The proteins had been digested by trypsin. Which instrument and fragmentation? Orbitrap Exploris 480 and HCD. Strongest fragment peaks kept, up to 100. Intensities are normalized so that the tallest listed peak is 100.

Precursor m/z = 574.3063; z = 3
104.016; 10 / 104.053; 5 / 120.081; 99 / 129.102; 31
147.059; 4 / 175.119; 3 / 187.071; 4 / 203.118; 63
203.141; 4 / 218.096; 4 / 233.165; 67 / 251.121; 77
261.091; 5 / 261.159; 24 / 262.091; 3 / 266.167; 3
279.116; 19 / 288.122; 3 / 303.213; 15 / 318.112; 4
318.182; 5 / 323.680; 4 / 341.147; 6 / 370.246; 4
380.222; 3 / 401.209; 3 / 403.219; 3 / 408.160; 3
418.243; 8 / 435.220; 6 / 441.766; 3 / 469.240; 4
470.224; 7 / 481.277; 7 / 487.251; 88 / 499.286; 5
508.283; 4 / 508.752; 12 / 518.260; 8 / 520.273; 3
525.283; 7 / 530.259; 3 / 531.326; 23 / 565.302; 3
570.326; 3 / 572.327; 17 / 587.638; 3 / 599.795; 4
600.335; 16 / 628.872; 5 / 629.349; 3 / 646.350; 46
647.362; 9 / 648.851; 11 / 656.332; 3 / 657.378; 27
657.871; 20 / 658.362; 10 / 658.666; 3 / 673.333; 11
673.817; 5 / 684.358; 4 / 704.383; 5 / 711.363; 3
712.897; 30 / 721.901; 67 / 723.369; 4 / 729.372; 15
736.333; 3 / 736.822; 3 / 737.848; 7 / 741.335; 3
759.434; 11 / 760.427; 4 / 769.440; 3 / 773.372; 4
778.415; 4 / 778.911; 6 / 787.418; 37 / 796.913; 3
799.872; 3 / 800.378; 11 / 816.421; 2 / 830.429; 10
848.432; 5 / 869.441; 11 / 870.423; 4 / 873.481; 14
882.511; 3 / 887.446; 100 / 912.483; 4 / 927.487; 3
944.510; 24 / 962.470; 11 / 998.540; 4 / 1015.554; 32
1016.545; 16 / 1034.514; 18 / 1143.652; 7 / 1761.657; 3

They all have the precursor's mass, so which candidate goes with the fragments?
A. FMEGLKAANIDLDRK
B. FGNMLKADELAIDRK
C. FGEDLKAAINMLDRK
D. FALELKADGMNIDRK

Answer: A

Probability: 99%
Fragment annotation: immonium M = 104.053, immonium F = 120.081, y1-H2O = 129.102, int EG = 187.071, a2 = 251.121, int ME = 261.091, y4++ = 266.167, b2 = 279.116, y2 = 303.213, int MEG = 318.112, y5++ = 323.680, int GLKA = 370.246, y6++ = 380.222, y3-NH3 = 401.209, b3 = 408.160, y3 = 418.243, y9++ = 508.283, y14+++ = 525.283, y4 = 531.326, y10++ = 572.327, y11++ = 628.872, y5 = 646.350, y12++ = 657.378, y13-H2O++ = 712.897, y13++ = 721.901, y6 = 759.434, y14-H2O++ = 778.415, b14-H2O++ = 778.911, y14++ = 787.418, b8-H2O = 830.429, b8 = 848.432, y7 = 873.481, y8-NH3 = 927.487, y8 = 944.510, b9 = 962.470, y9-NH3 = 998.540, y9 = 1015.554, y10 = 1143.652
Probably co-isolated: LFGTEIPNEK, 2+, precursor 574.30. Ions: b2 = 261.159, b3 = 318.182, y4 = 487.251, y5 = 600.335, y8 = 887.446, y9 = 1034.514